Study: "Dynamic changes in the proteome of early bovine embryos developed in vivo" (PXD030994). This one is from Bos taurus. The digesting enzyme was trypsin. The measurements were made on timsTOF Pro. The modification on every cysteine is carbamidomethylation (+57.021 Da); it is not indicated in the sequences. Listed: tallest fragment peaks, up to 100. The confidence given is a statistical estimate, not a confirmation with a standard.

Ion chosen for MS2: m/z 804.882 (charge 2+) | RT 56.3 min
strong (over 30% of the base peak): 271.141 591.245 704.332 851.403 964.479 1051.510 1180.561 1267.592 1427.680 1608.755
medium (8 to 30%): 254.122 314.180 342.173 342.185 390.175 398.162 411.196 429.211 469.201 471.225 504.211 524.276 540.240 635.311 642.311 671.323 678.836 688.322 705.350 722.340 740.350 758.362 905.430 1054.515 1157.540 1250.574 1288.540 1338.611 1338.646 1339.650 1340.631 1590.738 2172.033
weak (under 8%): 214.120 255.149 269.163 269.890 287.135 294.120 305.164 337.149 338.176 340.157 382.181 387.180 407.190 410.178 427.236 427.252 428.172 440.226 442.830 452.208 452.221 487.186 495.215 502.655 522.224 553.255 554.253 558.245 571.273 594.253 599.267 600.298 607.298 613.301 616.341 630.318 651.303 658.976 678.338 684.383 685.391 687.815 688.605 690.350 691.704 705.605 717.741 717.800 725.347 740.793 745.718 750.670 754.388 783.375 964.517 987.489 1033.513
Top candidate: AGAAASESLFISNHAY, probability 99%
Elemental formula: C71H105N19O24
Monoisotopic mass: 1607.7580 Da
Matched intensity: 62%
Bond coverage: 13 of 15
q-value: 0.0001
From protein: Fructose-bisphosphate aldolase (ALDOA, A0ABI0NJ70)
Residues: 430-445
Marked peaks: 271.141 (b4) | 314.180 (a5) | 342.173 (b5) | 390.175 (y3) | 410.178 (int. SNHA) | 411.196 (b6-H2O) | 429.211 (b6) | 452.221 (int. ISNH) | 487.186 (y4-NH3) | 504.211 (y4) | 540.240 (b7-H2O) | 558.245 (b7) | 591.245 (y5) | 678.836 (b14^2) | 704.332 (y6) | 705.350 (y13^2) | 740.350 (b9-H2O) | 758.362 (b9) | 851.403 (y7) | 905.430 (b10) | 964.479 (y8) | 1033.513 (y9-H2O) | 1051.510 (y9) | 1180.561 (y10) | 1250.574 (y11-NH3) | 1267.592 (y11) | 1338.646 (y12) | 1339.650 (b14-NH3) | 1427.680 (b15) | 1608.755 (prec)